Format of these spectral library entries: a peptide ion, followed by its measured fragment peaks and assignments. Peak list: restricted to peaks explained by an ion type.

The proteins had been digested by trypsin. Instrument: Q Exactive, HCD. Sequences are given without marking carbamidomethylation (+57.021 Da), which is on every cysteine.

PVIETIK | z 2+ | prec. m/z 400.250
129.102 27 y1-H2O+
130.086 27 y1-NH3+
147.112 36 y1+
169.133 100 a2+
185.164 13 int(VI-CO)
187.143 12 int(TI-CO)
197.128 37 b2+
213.159 9 int(VI)
215.139 8 int(TI)
231.096 7 int(ET)
243.132 14 int(IE)
260.195 14 y2+
310.212 7 b3+
326.169 20 int(IET-H2O)
344.180 21 int(IET)
361.243 18 y3+
439.253 6 b4+
443.247 5 int(VIET)
472.274 6 y4-H2O+
490.283 12 y4+
522.289 6 b5-H2O+
540.300 6 b5+
603.368 34 y5+
702.437 21 y6+
Estimated probability: 99%